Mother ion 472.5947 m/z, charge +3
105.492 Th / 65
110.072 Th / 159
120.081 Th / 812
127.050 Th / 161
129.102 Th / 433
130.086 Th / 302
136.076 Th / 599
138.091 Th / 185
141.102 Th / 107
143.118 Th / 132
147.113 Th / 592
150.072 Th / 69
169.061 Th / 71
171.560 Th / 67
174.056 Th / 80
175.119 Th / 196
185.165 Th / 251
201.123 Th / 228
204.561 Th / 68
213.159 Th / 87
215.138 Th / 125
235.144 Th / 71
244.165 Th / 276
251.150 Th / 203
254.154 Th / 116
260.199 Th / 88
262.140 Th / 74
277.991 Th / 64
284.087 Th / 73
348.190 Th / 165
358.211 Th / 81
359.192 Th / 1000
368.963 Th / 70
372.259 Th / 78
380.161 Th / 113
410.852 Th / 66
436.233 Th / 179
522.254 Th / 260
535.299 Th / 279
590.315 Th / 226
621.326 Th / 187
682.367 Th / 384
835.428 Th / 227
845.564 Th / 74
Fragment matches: 147.113 y1, 262.140 y2, 359.192 y3, 522.254 y4, 621.326 y5, 251.150 b2, 436.233 b4, 535.299 b5, 682.367 b6, 129.102 y1-H2O, 130.086 y1-NH3, 185.165 internal LV-CO, 213.159 internal LV, 110.072 imm H, 120.081 imm F, 136.076 imm Y
Peptide: IHNAVFLVYPDK
Estimated confidence: secure
Other contenders: -
Formula: C68H102N16O17 | Calculated monoisotopic mass: 1414.7609 Da | Explained intensity: 63% | Cleavages seen: 9 of 11 | Source protein: Aspartyl protease (Fjoh_4024, A5FCP0) | Location: 231-242 | Species: Flavobacterium johnsoniae | Neutral mass: 1414.762 Da | Residues whose order the peaks leave open: I1-H2, N3-A4

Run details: The origin of the sample is Flavobacterium johnsoniae. The sample: strain: CJ1827 (streptomycin-resistant derivative of ATCC 17061); material: cell lysate; medium: Casitone Yeast Extract (CYE); extract: anti-GFP co-immunoprecipitation after DSSO cross-linking. Digested with trypsin. These spectra were measured on Q Exactive Plus. The peak lists were processed by MaxQuant, which moves fragments of known charge to their 1+ m/z.